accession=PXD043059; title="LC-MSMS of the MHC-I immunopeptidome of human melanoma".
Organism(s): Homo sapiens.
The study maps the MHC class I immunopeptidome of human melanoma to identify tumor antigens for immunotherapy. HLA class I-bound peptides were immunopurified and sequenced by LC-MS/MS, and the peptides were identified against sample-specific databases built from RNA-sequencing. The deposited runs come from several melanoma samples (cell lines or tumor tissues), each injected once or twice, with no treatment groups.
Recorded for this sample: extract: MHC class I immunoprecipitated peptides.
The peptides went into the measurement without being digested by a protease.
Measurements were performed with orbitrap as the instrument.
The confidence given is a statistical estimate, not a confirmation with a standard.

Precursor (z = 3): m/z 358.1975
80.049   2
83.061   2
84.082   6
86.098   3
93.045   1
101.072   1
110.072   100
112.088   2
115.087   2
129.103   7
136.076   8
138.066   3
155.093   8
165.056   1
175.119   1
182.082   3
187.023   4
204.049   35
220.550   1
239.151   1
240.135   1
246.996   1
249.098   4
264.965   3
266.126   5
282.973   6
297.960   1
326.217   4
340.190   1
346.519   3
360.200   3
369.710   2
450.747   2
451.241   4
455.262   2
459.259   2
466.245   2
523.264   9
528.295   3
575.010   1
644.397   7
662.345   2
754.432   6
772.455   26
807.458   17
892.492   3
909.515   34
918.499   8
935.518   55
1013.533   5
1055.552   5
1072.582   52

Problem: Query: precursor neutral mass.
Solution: The expression (m/z − 1.00728) × 3 evaluates to 1071.571 Da.

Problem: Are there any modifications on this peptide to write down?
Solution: No, nothing to report.

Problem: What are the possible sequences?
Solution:
* HQKRGGARY	0.99

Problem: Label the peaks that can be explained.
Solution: 110.072 (immonium H) | 935.518 (y8) | 1072.582 (prec) | 807.458 (y7) | 523.264 (y5) | 136.076 (immonium Y) | 918.499 (y8-NH3) | 84.082 (immonium K-NH3) | 266.126 (b2) | 249.098 (b2-NH3) | 182.082 (y1) | 662.345 (y6-NH3) | 112.088 (immonium R-NH3) | 466.245 (y4) | 101.072 (immonium Q) | 340.190 (y6 2+)

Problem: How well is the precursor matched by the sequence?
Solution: The deviation from the calculated m/z of 358.1968 is +1.9 ppm.

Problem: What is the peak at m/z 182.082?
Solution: m/z 182.082 is assigned as y1, that is, the last residue (Y), charge 1+.

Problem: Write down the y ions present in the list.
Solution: y1, y4, y5, y6, y7 and y8.

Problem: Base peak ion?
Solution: Assignment for m/z 110.072: immonium H, i.e. the immonium ion of histidine.